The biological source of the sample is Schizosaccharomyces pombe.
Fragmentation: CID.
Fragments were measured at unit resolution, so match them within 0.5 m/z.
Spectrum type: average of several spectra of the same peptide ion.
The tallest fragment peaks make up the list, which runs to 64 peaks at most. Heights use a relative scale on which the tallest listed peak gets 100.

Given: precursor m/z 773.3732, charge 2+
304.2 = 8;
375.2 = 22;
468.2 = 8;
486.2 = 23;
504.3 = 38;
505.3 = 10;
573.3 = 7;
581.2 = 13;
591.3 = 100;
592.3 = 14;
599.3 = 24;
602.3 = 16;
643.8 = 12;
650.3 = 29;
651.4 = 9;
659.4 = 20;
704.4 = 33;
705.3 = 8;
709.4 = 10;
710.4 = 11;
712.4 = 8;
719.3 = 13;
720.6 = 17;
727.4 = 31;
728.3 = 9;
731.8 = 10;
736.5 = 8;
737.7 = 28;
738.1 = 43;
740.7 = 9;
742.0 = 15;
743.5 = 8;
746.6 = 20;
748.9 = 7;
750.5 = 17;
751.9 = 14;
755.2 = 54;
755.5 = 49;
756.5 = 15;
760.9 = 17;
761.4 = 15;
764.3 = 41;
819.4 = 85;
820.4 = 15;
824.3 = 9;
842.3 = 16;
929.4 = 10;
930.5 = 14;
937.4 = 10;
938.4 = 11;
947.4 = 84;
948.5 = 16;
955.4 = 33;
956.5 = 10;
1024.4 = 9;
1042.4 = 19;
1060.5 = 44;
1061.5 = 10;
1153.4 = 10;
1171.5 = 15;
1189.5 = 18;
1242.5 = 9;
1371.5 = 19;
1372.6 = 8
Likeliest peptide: LDQELQDLSEAER
Probability: 99%
Bonds covered: 11 of 12; Protein: AdoMet-dependent rRNA methyltransferase spb1 (spb1, O42832); Position in protein: 354-366
Peak identities:
* 304.2 = y(2)
* 375.2 = y(3)
* 468.2 = b(4)-H2O
* 486.2 = b(4)
* 504.3 = y(4)
* 505.3 = y(4) M+1
* 573.3 = y(5)-H2O
* 581.2 = b(5)-H2O
* 591.3 = y(5)
* 592.3 = y(5) M+1
* 599.3 = b(5)
* 659.4 = y(11)^2+
* 704.4 = y(6)
* 705.3 = y(6) M+1
* 709.4 = b(6)-H2O
* 710.4 = b(6)-NH3
* 727.4 = b(6)
* 728.3 = b(6) M+1
* 764.3 = p-H2O^2+
* 819.4 = y(7)
* 820.4 = y(7) M+1
* 824.3 = b(7)-H2O
* 842.3 = b(7)
* 929.4 = y(8)-H2O
* 937.4 = b(8)-H2O
* 938.4 = b(8)-NH3
* 947.4 = y(8)
* 948.5 = y(8) M+1
* 955.4 = b(8)
* 956.5 = b(8) M+1
* 1024.4 = b(9)-H2O
* 1042.4 = b(9)
* 1060.5 = y(9)
* 1061.5 = y(9) M+1
* 1171.5 = b(10)
* 1189.5 = y(10)
* 1242.5 = b(11)
* 1371.5 = b(12)
* 1372.6 = b(12) M+1